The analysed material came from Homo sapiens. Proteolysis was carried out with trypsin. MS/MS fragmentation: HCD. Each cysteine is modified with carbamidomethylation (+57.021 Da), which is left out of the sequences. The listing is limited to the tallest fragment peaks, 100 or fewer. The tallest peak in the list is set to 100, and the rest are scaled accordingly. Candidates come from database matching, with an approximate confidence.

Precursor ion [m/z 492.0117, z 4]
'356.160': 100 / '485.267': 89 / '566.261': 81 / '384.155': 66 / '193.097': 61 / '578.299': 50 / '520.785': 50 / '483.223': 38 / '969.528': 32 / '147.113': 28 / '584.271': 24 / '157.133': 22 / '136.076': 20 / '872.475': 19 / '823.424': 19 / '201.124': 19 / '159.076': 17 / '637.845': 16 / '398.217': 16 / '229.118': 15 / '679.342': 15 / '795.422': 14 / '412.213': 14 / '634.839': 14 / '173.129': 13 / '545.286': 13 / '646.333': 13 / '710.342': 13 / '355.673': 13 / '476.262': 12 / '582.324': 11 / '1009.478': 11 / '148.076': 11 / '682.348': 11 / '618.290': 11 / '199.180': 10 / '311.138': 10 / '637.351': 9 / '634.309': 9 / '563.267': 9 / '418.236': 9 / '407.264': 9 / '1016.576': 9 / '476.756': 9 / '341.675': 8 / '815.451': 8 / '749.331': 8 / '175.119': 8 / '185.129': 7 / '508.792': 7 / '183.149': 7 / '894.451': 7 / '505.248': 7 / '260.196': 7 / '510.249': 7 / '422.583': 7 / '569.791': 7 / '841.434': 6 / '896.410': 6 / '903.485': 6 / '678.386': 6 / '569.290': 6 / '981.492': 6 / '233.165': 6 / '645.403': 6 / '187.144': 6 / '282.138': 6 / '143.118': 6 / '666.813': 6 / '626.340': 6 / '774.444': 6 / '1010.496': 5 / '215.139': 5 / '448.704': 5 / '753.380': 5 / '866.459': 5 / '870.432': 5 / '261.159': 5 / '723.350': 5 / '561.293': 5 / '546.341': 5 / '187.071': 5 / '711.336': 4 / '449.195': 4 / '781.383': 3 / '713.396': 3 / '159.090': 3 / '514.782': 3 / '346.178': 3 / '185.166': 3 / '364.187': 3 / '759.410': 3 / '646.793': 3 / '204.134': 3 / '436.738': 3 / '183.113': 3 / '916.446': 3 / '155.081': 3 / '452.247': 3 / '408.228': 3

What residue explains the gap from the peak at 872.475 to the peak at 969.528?
Here the gap is 97.053, a match for proline (P) with its residue mass of 97.053.

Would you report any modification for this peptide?
Yes. Modification(s): carbamylation on the N-terminus.

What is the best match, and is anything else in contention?
[Carbamyl]-YYITIIDAPGHRDFIK, probability 99%

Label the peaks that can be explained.
mz,ion
136.076,immonium Y
147.113,y1
204.134,y3++
260.196,y2
407.264,y3
408.228,y6++
436.738,y7++
476.262,y8-H2O++
476.756,y8-NH3++
483.223,b3
485.267,y8++
520.785,y9++
563.267,int(PGHRD)
566.261,b4-H2O
569.290,b14+++
569.791,y10-NH3++
578.299,y10++
584.271,b4
634.839,y11++
678.386,y5
679.342,b5-H2O
815.451,y6
872.475,y7
969.528,y8

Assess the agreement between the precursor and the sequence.
Taking 492.0112 as the calculated m/z, the error equals +1.1 ppm.

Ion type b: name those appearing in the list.
b3, b4 and b14.